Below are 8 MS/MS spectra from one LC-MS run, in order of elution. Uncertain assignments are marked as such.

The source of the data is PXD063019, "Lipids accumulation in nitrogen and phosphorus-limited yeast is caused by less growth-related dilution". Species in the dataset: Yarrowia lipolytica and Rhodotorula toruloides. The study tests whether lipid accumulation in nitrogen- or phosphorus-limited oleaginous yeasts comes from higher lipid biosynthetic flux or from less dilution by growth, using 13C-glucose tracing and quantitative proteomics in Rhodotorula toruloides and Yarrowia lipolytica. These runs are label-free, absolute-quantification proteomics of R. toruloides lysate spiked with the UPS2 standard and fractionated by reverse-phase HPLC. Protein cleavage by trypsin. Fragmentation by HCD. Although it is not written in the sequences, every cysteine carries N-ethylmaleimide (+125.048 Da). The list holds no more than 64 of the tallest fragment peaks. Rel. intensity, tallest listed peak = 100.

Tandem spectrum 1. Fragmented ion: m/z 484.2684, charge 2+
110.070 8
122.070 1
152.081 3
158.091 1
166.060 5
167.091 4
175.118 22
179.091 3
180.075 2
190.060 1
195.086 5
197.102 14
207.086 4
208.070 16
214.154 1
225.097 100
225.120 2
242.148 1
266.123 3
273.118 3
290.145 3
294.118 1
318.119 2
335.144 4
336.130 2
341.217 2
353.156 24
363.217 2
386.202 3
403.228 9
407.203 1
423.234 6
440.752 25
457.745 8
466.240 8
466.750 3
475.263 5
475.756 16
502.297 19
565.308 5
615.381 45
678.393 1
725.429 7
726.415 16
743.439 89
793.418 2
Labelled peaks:
m/z 175.118: y(1)
m/z 290.145: y(2)
m/z 403.228: y(3)
m/z 502.297: y(4)
m/z 615.381: y(5)
m/z 743.439: y(6)
m/z 440.752: y(7)++
m/z 225.097: b(2)
m/z 353.156: b(3)
m/z 466.240: b(4)
m/z 565.308: b(5)
m/z 678.393: b(6)
m/z 793.418: b(7)
m/z 158.091: y(1)-NH3
m/z 273.118: y(2)-NH3
m/z 386.202: y(3)-NH3
m/z 725.429: y(6)-H2O
m/z 726.415: y(6)-NH3
m/z 363.217: y(6)-H2O++
m/z 207.086: b(2)-H2O
m/z 335.144: b(3)-H2O
m/z 336.130: b(3)-NH3
m/z 197.102: a(2)
m/z 475.263: precursor-H2O++
m/z 475.756: precursor-NH3++
m/z 214.154: internal-QL-CO
m/z 242.148: internal-QL
m/z 266.123: internal-HQ
m/z 341.217: internal-QLV
m/z 110.070: imm. H
Interpretation: SHQLVLDR
Reliability: firm, 99%

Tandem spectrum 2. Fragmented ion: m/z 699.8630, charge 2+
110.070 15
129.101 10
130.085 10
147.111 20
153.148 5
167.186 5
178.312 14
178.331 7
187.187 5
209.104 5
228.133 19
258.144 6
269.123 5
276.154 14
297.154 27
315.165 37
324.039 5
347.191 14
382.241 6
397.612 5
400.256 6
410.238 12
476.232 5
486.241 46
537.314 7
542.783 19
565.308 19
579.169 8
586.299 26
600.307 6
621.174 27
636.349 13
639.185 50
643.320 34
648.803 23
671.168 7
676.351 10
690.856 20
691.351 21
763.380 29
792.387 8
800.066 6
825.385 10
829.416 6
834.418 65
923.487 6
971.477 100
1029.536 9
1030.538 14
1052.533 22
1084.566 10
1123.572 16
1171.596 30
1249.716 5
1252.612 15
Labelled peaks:
m/z 147.111: y(1)
m/z 276.154: y(2)
m/z 347.191: y(3)
m/z 476.232: y(4)
m/z 676.351: y(6)
m/z 763.380: y(7)
m/z 834.418: y(8)
m/z 971.477: y(9)
m/z 486.241: y(9)++
m/z 1084.566: y(10)
m/z 542.783: y(10)++
m/z 1171.596: y(11)
m/z 586.299: y(11)++
m/z 643.320: y(12)++
m/z 228.133: b(2)
m/z 315.165: b(3)
m/z 565.308: b(5)
m/z 636.349: b(6)
m/z 923.487: b(9)
m/z 1052.533: b(10)
m/z 1123.572: b(11)
m/z 1252.612: b(12)
m/z 129.101: y(1)-H2O
m/z 130.085: y(1)-NH3
m/z 258.144: y(2)-H2O
m/z 297.154: b(3)-H2O
m/z 410.238: b(4)-H2O
m/z 537.314: a(5)
m/z 690.856: precursor-H2O++
m/z 691.351: precursor-NH3++
m/z 209.104: internal-HA
m/z 110.070: imm. H
Interpretation: INSIHASSLEAEK
Reliability: firm, 99%

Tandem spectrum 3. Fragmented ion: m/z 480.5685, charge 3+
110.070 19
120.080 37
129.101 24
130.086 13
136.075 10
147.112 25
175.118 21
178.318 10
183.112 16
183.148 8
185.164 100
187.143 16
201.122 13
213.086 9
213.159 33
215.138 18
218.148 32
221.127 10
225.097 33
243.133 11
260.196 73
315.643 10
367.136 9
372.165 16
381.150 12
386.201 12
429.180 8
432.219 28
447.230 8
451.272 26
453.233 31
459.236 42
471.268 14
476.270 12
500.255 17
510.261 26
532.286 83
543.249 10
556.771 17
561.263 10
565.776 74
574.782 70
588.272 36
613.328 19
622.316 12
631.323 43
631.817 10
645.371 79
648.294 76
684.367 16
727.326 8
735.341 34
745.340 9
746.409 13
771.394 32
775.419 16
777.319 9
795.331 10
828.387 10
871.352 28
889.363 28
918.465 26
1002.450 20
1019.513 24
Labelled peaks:
m/z 175.118: y(1)
m/z 432.219: y(3)
m/z 561.263: y(4)
m/z 648.294: y(5)
m/z 795.331: y(6)
m/z 532.286: b(4)
m/z 645.371: b(5)
m/z 543.249: y(4)-H2O
m/z 315.643: y(5)-H2O++
m/z 777.319: y(6)-H2O
m/z 459.236: precursor-CH4SO+++
m/z 120.080: imm. F
Interpretation: RLFDLM[Oxidation]SEQER
Reliability: firm, 99%

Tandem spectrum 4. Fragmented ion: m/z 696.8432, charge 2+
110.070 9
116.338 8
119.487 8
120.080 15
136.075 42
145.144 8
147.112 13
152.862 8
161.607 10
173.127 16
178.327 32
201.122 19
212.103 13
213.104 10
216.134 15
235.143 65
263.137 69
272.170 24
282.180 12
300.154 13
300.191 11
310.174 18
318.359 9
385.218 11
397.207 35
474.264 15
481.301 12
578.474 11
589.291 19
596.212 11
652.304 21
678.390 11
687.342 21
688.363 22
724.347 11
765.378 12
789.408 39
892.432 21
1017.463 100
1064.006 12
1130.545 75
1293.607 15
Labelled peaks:
m/z 147.112: y(1)
m/z 474.264: y(4)
m/z 589.291: y(5)
m/z 688.363: y(6)
m/z 789.408: y(7)
m/z 1017.463: y(8)
m/z 1130.545: y(9)
m/z 1293.607: y(10)
m/z 263.137: b(2)
m/z 385.218: y(3)-H2O
m/z 235.143: a(2)
m/z 173.127: internal-TV-CO
m/z 201.122: internal-TV
m/z 136.075: imm. Y
Interpretation: VYICTVDAQQK
Reliability: firm, 99%

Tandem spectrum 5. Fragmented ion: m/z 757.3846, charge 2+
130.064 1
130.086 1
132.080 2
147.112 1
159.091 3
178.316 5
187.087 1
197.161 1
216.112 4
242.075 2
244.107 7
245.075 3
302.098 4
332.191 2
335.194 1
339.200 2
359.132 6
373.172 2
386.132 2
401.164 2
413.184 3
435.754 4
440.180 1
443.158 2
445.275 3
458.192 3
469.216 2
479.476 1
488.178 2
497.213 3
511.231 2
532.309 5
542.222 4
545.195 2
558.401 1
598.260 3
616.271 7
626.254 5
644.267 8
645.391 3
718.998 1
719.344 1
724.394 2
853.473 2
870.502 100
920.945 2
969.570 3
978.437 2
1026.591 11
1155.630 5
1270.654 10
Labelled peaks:
m/z 147.112: y(1)
m/z 332.191: y(3)
m/z 445.275: y(4)
m/z 532.309: y(5)
m/z 645.391: y(6)
m/z 870.502: y(8)
m/z 435.754: y(8)++
m/z 969.570: y(9)
m/z 1026.591: y(10)
m/z 1155.630: y(11)
m/z 1270.654: y(12)
m/z 244.107: b(2)
m/z 359.132: b(3)
m/z 488.178: b(4)
m/z 545.195: b(5)
m/z 644.267: b(6)
m/z 130.086: y(1)-NH3
m/z 853.473: y(8)-NH3
m/z 626.254: b(6)-H2O
m/z 216.112: a(2)
m/z 616.271: a(6)
m/z 245.075: internal-DE
m/z 302.098: internal-DEG
m/z 339.200: internal-PQL
m/z 401.164: internal-DEGV
m/z 159.091: imm. W
Interpretation: GWDEGVPQLSLGQK
Reliability: firm, 99%

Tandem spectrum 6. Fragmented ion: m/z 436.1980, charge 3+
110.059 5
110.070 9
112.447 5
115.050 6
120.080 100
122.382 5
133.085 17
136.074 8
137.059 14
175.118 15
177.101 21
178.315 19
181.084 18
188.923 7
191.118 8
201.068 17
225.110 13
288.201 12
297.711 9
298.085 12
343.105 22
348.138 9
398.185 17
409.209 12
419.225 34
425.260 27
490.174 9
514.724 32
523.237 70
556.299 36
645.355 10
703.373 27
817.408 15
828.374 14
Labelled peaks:
m/z 175.118: y(1)
m/z 288.201: y(2)
m/z 425.260: y(3)
m/z 556.299: y(4)
m/z 703.373: y(5)
m/z 817.408: y(6)
m/z 409.209: y(6)++
m/z 523.237: y(7)++
m/z 398.185: y(8)+++
m/z 115.050: b(2)
m/z 490.174: b(4)
m/z 514.724: y(7)-NH3++
m/z 343.105: internal-CN
m/z 110.070: imm. H
m/z 120.080: imm. F
Interpretation: GGFCNFMHLR
Reliability: firm, 99%

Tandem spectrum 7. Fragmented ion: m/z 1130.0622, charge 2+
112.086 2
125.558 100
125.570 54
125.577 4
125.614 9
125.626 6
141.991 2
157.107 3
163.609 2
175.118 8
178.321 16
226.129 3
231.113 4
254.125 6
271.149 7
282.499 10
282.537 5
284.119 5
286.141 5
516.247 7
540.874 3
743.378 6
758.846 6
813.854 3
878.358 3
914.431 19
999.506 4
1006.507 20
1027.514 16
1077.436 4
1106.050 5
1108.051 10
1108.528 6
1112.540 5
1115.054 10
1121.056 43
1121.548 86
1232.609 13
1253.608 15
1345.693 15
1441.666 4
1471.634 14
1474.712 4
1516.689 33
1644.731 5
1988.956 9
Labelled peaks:
m/z 175.118: y(1)
m/z 1006.507: y(10)
m/z 1232.609: y(12)
m/z 1345.693: y(13)
m/z 1474.712: y(14)
m/z 1988.956: y(20)
m/z 271.149: b(2)
m/z 914.431: b(9)
m/z 1027.514: b(10)
m/z 1253.608: b(12)
m/z 1441.666: b(14)
m/z 157.107: y(1)-H2O
m/z 254.125: b(2)-NH3
m/z 1121.056: precursor-H2O++
m/z 1121.548: precursor-NH3++
m/z 231.113: internal-MV
m/z 112.086: imm. R-NH3
Interpretation: RNPSASATELPEGMVMGVVASR
Reliability: good, 90%

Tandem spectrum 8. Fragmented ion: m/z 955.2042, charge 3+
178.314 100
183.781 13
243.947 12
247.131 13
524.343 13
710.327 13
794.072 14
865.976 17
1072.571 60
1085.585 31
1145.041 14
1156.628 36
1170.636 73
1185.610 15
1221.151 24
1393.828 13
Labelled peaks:
m/z 1085.585: y(10)
m/z 1156.628: y(11)
m/z 865.976: y(16)++
m/z 1072.571: y(21)++
m/z 1170.636: y(23)++
m/z 1221.151: y(24)++
m/z 524.343: b(5)
Interpretation: VPLITPVPSASAPNIHIAPQLPSTSISR
Reliability: tentative, 60%
Lower-ranked matches: something else [tentative, 40%]